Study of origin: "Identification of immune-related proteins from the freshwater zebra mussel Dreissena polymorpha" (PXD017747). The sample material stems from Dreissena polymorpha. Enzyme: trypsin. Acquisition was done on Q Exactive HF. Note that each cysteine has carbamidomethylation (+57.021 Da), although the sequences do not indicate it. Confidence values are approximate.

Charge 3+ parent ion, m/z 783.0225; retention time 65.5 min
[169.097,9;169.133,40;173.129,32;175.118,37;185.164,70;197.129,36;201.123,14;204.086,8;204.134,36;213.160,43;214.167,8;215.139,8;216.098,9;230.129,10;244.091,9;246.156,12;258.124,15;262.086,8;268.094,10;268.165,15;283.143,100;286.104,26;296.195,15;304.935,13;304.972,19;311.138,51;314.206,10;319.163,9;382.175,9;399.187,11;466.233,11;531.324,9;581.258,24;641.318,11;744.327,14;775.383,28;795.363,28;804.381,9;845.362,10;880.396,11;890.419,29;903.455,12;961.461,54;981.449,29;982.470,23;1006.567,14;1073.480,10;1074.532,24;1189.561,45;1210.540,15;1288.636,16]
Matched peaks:
175.118  y1
531.324  y4
775.383  y6
890.419  y7
961.461  y8
1074.532  y9
1189.561  y10
1288.636  y11
311.138  b2
382.175  b3
283.143  a2
Likeliest peptide: FYAWETNM[Oxidation]VDIADEDVKER (firm, 99%)
Modified residues: oxidation on M8
Molecular formula: C103H151N25O36S
Mass error: -0.7 ppm
Intensity explained: 36%
Cleavages seen: 10 of 18
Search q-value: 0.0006
Protein match: Uncharacterized protein (DPMN_117771, A0A9D4JPL9)
Stretches of unproven order: F1-Y2, W4-M8, E14-D15, V16-E18